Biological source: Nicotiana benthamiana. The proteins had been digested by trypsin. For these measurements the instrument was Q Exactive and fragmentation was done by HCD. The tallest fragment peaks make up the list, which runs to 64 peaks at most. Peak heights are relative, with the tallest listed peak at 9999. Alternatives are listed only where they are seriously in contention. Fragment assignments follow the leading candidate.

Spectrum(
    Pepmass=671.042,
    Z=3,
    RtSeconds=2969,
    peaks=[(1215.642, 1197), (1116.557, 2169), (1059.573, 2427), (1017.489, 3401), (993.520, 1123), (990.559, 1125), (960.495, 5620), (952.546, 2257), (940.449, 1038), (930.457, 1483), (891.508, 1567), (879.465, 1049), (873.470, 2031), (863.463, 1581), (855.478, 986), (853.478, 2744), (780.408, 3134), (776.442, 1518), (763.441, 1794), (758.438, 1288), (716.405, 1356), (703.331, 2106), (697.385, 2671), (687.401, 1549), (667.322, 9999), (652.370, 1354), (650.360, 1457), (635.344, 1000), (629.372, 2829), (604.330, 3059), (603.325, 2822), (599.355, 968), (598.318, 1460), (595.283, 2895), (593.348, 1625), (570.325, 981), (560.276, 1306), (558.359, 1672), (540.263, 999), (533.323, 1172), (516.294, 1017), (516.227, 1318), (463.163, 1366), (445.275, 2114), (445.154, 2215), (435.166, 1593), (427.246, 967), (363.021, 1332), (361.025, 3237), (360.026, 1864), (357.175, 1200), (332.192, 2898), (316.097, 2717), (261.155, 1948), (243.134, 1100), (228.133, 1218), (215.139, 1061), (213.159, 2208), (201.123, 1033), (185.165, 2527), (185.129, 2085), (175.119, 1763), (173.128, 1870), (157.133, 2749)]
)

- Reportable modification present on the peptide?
  Negative.

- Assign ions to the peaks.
  261.155  y2 +NK
332.192  y3 +A
445.275  y4 +I
558.359  y5 +I
687.401  y6 +E
758.438  y7 +A
873.470  y8 +D
960.495  y9 +S
1059.573  y10 +V
185.129  b2 +AL
357.175  b4 +GD
598.318  b6 +QL
697.385  b7 +V
853.478  b9 +VG
952.546  b10 +V
157.133  a2
570.325  a6

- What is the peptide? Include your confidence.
  ALGDQLVVGVVSDAEIIANK
How sure: high

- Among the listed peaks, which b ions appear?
  b2, b4, b6, b7, b9 and b10.

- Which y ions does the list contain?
  y2, y3, y4, y5, y6, y7, y8, y9 and y10.

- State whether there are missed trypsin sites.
  None present.

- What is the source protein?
  Ethanolamine-phosphate cytidylyltransferase (LOC104247382, A0A1U7YR35, Nicotiana sylvestris), residues 72 to 91 (not unique: other genes encoding it, 1).